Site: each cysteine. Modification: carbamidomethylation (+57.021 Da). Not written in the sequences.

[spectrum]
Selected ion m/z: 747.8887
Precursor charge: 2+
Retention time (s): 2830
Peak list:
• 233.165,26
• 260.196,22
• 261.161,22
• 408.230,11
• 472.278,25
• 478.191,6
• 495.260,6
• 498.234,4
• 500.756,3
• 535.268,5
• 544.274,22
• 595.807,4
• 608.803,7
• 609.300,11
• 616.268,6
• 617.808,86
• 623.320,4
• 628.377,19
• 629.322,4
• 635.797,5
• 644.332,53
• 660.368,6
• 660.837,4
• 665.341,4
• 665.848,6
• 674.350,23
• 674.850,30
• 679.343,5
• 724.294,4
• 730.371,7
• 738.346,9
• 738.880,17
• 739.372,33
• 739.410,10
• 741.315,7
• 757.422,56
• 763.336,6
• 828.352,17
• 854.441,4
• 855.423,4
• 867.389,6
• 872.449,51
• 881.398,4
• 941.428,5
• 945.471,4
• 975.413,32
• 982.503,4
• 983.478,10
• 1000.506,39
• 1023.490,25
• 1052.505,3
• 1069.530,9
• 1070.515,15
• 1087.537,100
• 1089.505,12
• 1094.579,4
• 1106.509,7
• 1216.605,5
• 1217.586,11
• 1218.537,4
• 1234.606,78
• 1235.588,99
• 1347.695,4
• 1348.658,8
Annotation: 260.196 (y2), 472.278 (y4), 628.377 (y5), 757.422 (y6), 872.449 (y7), 1000.506 (y8), 500.756 (y8 2+), 1087.537 (y9), 544.274 (y9 2+), 1234.606 (y10), 617.808 (y10 2+), 1347.695 (y11), 674.350 (y11 2+), 261.161 (b2), 408.230 (b3), 495.260 (b4), 623.320 (b5), 738.346 (b6), 867.389 (b7), 1023.490 (b8), 1348.658 (b11), 739.410 (y6-H2O), 854.441 (y7-H2O), 855.423 (y7-NH3), 982.503 (y8-H2O), 983.478 (y8-NH3), 1069.530 (y9-H2O), 1070.515 (y9-NH3), 535.268 (y9-H2O 2+), 1216.605 (y10-H2O), 1217.586 (y10-NH3), 608.803 (y10-H2O 2+), 609.300 (y10-NH3 2+), 665.341 (y11-H2O 2+), 1218.537 (b10-NH3), 233.165 (a2), 738.880 (precursor-H2O 2+), 739.372 (precursor-NH3 2+), 478.191 (internal FSQD), 498.234 (internal DERP), 665.848 (y11-H2O 2+ iso1), 674.850 (y11 2+ iso1)
Best hit: FLFSQDERPDIK
Conf.: 0.99
Monoisotopic mass: 1493.7514 Da | Precursor error: +7.6 ppm | Bond coverage: 10 of 11 | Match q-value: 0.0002 | Order taken from the database: P9-D10

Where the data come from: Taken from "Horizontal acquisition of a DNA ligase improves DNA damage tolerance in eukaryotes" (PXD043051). The analysed material came from Adineta vaga. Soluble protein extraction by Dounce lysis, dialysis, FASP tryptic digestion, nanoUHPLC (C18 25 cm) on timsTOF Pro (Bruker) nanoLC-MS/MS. Recorded for this sample: material: whole animal soluble protein extract. Proteolytic enzyme: trypsin. The mass spectrometer was timsTOF Pro.